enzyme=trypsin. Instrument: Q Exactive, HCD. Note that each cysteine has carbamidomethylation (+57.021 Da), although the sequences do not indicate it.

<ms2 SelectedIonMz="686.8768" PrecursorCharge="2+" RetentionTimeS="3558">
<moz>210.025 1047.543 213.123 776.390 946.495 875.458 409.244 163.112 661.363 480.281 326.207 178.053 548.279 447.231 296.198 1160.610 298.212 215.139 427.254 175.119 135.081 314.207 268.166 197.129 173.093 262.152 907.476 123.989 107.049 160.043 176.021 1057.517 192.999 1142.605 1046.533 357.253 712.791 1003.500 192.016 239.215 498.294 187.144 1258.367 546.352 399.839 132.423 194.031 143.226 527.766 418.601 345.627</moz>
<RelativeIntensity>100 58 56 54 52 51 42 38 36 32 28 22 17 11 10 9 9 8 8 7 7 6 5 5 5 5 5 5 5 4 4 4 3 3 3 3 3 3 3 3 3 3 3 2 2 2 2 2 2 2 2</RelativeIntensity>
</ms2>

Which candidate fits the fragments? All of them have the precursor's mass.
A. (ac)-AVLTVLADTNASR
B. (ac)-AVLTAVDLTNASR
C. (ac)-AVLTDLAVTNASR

B, sequence (ac)-AVLTAVDLTNASR.

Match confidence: very high, 99%
Explained peaks:
y1: 175.12
y2: 262.15
y4: 447.23
y5: 548.28
y6: 661.36
y7: 776.39
y8: 875.46
y9: 946.50
y10: 1047.54
b2: 213.12
b3: 326.21
b4: 427.25
b5: 498.29
b4-H2O: 409.24
b5-H2O: 480.28
a3: 298.21
internal TA: 173.09
internal LT-CO: 187.14
internal LT-H2O: 197.13
internal LT: 215.14
internal VLT-H2O: 296.20
internal VLT: 314.21